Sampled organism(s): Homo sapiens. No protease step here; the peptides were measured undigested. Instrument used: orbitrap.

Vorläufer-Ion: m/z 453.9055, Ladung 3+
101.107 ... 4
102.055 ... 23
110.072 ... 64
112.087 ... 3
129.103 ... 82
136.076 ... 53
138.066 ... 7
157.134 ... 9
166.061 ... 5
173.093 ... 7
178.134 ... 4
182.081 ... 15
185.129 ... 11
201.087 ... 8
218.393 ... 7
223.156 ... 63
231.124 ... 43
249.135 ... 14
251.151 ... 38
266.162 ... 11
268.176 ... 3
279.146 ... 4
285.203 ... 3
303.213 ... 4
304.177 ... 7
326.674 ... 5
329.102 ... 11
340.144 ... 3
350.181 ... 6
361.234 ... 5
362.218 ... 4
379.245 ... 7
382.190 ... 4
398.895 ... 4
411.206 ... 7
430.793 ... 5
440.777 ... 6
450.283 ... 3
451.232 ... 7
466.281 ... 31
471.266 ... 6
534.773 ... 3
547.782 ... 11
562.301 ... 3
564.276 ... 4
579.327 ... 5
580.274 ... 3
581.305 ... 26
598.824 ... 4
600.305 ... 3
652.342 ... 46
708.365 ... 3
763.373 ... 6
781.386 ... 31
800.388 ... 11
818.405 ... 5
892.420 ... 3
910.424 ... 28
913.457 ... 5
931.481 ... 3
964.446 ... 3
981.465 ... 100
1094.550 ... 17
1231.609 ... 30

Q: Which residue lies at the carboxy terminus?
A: Tyrosine, Y.

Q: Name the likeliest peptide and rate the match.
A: KHIAEEADRKY 99%

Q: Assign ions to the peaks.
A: 101.107 a1+; 102.055 immonium E; 110.072 immonium H; 112.087 immonium R-NH3; 136.076 immonium Y; 157.134 internal-IA-CO; 173.093 internal-AE-CO; 182.081 y1+; 185.129 internal-IA; 201.087 internal-AE; 223.156 internal-HI-CO; 249.135 b2-NH3+; 251.151 internal-HI; 266.162 b2+; 285.203 internal-RK; 326.674 y5++; 361.234 b3-H2O+; 362.218 b3-NH3+; 379.245 b3+; 382.190 y6-H2O++; 411.206 y10+++; 450.283 b4+; 451.232 internal-HIAE; 466.281 y3+; 471.266 internal-ADRK; 547.782 y9++; 562.301 b5-NH3+; 564.276 y4-NH3+; 579.327 b5+; 581.305 y4+; 652.342 y5+; 708.365 b6+; 763.373 y6-H2O+; 781.386 y6+; 892.420 y7-H2O+; 910.424 y7+; 964.446 y8-NH3+; 981.465 y8+; 1094.550 y9+; 1231.609 y10+